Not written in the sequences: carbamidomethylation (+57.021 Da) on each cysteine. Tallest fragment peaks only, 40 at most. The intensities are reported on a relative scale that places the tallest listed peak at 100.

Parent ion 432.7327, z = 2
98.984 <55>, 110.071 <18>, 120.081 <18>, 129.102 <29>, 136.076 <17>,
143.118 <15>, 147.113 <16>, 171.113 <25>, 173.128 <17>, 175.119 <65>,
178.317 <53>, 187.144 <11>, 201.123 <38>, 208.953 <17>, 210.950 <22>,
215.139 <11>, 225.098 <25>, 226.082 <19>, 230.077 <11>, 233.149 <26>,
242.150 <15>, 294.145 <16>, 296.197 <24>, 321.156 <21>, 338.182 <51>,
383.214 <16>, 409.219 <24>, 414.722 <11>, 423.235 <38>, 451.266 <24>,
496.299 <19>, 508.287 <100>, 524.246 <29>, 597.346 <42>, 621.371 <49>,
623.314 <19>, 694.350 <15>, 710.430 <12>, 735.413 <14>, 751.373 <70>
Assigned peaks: 175.119 (y1) | 338.182 (y2) | 409.219 (y3) | 524.246 (y4) | 623.314 (y5) | 694.350 (y6) | 751.373 (y7) | 171.113 (b2) | 242.150 (b3) | 321.156 (y2-NH3) | 143.118 (a2) | 136.076 (imm Y)
Ranking: {"LGAVDAYR": "99%"}
PTMs: none
Elemental formula: C38H61N11O12
Neutral mass: 863.451 Da
Residues whose order the peaks leave open: none

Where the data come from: Sample conditions: organism: Homo sapiens; method: Orbitrap Fusion Lumos, trypsin digest, EThcD. The digest was prepared with trypsin. Fragmentation | HCD.